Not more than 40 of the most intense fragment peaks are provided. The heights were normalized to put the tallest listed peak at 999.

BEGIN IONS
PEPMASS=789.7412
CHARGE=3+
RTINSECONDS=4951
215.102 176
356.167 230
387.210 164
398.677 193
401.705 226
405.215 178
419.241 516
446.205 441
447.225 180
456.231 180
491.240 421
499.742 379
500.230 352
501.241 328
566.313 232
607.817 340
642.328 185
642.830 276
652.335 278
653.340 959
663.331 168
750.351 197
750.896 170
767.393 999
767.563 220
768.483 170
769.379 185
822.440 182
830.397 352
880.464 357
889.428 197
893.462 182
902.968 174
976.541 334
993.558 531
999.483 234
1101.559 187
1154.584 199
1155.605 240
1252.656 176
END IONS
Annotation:
m/z 387.210: int C(+57.02)LL
m/z 419.241: y3
m/z 446.205: int SVVC(+57.02)
m/z 500.230: b4
m/z 566.313: y4
m/z 653.340: y5
m/z 750.351: y6-NH3
m/z 767.393: y6
m/z 830.397: b7
m/z 880.464: y7
m/z 976.541: y8-NH3
m/z 993.558: y8
m/z 999.483: b9-NH3
m/z 1252.656: y10
Potential peptides:
#1 EQLETQTVSVVC(+57.02)LLNSFFPR 0.90
Mods: carbamidomethylation on C12
Precursor mass error: +3.3 ppm
Share of listed intensity explained: 50%
Backbone bonds with an ion: 9 of 19
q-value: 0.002
Precursor neutral mass: 2366.202 Da
Order taken from the database: E1-E4, T5-T7, V8-V10, V11-C12, F18-R20

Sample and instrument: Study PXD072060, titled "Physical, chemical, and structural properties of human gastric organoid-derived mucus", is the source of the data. Species in the dataset: Homo sapiens and Sus scrofa domesticus. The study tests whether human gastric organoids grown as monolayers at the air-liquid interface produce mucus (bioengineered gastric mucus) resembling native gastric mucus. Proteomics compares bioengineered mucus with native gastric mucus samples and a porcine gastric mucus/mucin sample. The proteins were cleaved with trypsin. Note that the instrument was Bruker Daltonics timsTOF series.